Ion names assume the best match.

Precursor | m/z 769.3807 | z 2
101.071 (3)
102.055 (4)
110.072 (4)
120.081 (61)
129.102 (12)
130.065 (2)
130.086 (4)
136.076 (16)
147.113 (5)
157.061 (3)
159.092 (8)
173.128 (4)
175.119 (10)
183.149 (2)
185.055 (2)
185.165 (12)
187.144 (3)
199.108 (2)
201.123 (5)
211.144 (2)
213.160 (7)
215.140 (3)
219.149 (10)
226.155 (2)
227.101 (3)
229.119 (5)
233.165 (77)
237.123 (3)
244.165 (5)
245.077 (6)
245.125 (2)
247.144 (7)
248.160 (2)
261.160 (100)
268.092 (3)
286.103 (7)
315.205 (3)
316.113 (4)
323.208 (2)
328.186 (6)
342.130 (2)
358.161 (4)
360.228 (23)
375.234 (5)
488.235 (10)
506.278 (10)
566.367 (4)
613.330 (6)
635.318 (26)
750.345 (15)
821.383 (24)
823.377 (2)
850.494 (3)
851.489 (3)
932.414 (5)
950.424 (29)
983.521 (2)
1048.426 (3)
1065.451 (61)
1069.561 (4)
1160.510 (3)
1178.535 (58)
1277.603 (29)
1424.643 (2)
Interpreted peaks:
y1 +R	175.119
y3 +LS	375.234
y4 +M	506.278
y5 +E	635.318
y6 +D	750.345
y7 +A	821.383
y8 +E	950.424
y9 +D	1065.451
y10 +L	1178.535
y11 +V	1277.603
b2 +LF	261.160
b3 +V	360.228
y2-NH3	245.125
y8-H2O	932.414
y9-NH3	1048.426
a2	233.165
LS-CO internal	173.128
VL-CO internal	185.165
LS internal	201.123
VL internal	213.160
FV-CO internal	219.149
LD internal	229.119
DE internal	245.077
FV internal	247.144
DEA internal	316.113
VLD internal	328.186
LDE internal	358.161
immonium E	102.055
immonium F	120.081
Peptide candidates:
#1 LFVLDEADEMLSR, 99%
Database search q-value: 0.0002
Precursor neutral mass: 1536.747 Da

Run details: Organism of origin: Drosophila melanogaster. Protease: trypsin. MS instrument: Q Exactive | fragmentation: HCD.